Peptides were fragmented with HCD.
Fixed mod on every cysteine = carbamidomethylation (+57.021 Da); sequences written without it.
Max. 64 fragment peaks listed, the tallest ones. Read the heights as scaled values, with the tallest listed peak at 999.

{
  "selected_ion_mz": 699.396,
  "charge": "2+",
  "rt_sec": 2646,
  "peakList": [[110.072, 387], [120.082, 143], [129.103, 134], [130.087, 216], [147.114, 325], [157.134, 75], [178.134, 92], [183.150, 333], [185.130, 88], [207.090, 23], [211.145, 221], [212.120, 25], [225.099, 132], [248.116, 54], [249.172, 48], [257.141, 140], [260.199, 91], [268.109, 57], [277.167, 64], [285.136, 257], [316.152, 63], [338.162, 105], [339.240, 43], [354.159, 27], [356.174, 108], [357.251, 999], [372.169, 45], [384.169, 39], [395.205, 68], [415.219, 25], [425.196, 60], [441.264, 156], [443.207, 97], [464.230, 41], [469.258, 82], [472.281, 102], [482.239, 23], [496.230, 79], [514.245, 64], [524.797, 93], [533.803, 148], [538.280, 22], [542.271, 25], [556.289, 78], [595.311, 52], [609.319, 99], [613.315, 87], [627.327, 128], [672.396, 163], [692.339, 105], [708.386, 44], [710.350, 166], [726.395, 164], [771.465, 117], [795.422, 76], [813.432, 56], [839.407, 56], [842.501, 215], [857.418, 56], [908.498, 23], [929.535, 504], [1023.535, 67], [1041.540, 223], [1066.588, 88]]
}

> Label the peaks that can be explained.
110.07	imm. H
120.08	imm. F
129.10	y1-H2O
130.09	y1-NH3
147.11	y1
157.13	a2
183.15	int. PI-CO
185.13	b2
207.09	int. HS-H2O
211.15	int. PI
225.10	int. HS
257.14	int. FH-CO
260.20	y2
285.14	int. FH
316.15	int. SLD
339.24	y3-H2O
354.16	int. FHS-H2O
356.17	int. AFH
357.25	y3
372.17	int. FHS
395.21	int. HSAV
415.22	int. VSLD
441.26	a4
443.21	int. AFHS
469.26	b4
472.28	y4
524.80	y10-H2O 2+
533.80	y10 2+
538.28	b5-H2O
556.29	b5
609.32	b6-H2O
627.33	b6
672.40	y6
708.39	b7-H2O
726.40	b7
771.47	y7
795.42	b8-H2O
813.43	b8
842.50	y8
908.50	b9-H2O
929.54	y9
1023.54	b10-H2O
1041.54	b10
1066.59	y10

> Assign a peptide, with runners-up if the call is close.
IAFHSAVSLDPIK (prob. 99%)

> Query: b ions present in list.
b2, b4, b5, b6, b7, b8 and b10.

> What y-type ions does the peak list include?
y1, y2, y3, y4, y6, y7, y8, y9 and y10.